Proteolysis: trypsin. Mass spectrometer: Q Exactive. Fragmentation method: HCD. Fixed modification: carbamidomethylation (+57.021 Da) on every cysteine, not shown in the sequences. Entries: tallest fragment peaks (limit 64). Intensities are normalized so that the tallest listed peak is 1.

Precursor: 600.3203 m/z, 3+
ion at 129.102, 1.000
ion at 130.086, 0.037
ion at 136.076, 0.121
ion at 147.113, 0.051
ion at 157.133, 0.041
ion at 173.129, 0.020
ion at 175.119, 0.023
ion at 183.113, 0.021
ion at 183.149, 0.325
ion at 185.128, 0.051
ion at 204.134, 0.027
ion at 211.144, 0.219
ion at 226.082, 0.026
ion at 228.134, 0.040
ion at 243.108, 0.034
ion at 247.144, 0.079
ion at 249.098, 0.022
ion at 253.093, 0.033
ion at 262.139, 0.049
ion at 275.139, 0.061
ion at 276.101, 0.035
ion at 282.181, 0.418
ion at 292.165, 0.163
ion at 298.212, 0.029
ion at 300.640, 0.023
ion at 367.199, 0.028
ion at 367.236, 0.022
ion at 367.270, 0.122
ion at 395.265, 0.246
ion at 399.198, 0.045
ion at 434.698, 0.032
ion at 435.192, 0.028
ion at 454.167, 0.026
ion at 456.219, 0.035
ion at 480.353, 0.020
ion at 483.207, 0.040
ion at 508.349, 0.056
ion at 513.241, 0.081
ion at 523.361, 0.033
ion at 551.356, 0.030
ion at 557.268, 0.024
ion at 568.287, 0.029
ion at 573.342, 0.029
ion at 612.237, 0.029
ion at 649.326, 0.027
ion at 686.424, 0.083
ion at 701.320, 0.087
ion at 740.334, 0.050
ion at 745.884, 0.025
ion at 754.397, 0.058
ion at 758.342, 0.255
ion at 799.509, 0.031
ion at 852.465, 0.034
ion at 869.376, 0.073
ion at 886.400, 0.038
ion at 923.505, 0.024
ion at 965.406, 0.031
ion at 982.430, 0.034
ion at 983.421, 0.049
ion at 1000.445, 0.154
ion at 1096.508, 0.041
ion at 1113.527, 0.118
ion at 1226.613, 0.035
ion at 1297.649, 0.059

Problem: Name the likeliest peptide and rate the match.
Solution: YKPIAIINQGTSGGHDK
Estimated confidence: firm, 99%

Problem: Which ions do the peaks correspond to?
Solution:
m/z 147.113: y1
m/z 262.139: y2
m/z 399.198: y3
m/z 456.219: y4
m/z 513.241: y5
m/z 300.640: y6++
m/z 701.320: y7
m/z 758.342: y8
m/z 886.400: y9
m/z 1000.445: y10
m/z 1113.527: y11
m/z 557.268: y11++
m/z 1226.613: y12
m/z 1297.649: y13
m/z 649.326: y13++
m/z 754.397: y15++
m/z 292.165: b2
m/z 573.342: b5
m/z 686.424: b6
m/z 799.509: b7
m/z 129.102: y1-H2O
m/z 130.086: y1-NH3
m/z 740.334: y8-H2O
m/z 869.376: y9-NH3
m/z 434.698: y9-H2O++
m/z 435.192: y9-NH3++
m/z 982.430: y10-H2O
m/z 983.421: y10-NH3
m/z 1096.508: y11-NH3
m/z 745.884: y15-NH3++
m/z 275.139: b2-NH3
m/z 282.181: int. PIA
m/z 298.212: int. IAI
m/z 395.265: int. PIAI
m/z 508.349: int. PIAII
m/z 136.076: imm. Y